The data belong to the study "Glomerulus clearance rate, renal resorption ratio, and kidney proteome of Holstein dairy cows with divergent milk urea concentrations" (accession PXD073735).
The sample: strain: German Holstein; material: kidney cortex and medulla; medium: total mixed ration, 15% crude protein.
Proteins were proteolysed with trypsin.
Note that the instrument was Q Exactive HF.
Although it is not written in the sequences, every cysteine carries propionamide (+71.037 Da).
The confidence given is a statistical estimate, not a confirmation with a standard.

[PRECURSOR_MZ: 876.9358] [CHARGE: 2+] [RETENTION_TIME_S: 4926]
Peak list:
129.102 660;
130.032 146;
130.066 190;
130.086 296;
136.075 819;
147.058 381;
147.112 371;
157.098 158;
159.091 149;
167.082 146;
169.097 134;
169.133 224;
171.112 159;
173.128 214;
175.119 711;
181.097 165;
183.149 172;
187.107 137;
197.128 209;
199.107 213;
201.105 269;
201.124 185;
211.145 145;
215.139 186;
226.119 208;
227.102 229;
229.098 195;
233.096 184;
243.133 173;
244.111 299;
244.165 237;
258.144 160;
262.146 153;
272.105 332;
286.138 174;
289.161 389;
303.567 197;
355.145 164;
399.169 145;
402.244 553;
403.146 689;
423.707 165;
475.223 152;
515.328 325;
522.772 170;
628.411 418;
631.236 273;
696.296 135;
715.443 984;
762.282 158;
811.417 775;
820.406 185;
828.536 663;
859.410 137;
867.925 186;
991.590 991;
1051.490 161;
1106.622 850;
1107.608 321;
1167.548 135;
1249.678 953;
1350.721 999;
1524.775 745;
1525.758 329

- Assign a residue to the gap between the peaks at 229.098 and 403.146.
  A difference of 174.048 is observed; it matches cysteine (C) with propionamide, residue mass 174.046.

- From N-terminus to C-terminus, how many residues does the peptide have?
  14 residues long.

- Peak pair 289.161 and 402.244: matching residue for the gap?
  The distance between the peaks is 113.083, which fits the residue mass of leucine or isoleucine (L/I), 113.084.

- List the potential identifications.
  MPCTE[+14.0157]DYLSLILNR
Match confidence: 0.90

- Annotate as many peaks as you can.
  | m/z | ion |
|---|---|
| 136.075 | immonium Y |
| 173.128 | int. LS-CO |
| 175.119 | y1 |
| 201.105 | a2 |
| 201.124 | int. LS |
| 229.098 | b2 |
| 244.111 | int. PC-CO |
| 272.105 | int. PC |
| 289.161 | y2 |
| 402.244 | y3 |
| 403.146 | b3 |
| 515.328 | y4 |
| 628.411 | y5 |
| 631.236 | int. PCTE[+14.0157]D |
| 715.443 | y6 |
| 762.282 | b6 |
| 811.417 | y13++ |
| 828.536 | y7 |
| 867.925 | precursor-H2O++ |
| 991.590 | y8 |
| 1106.622 | y9 |
| 1249.678 | y10 |
| 1350.721 | y11 |
| 1524.775 | y12 |

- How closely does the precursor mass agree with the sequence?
  A theoretical m/z of 876.9366 puts the error at -0.9 ppm.

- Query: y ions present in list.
  y1, y2, y3, y4, y5, y6, y7, y8, y9, y10, y11, y12 and y13.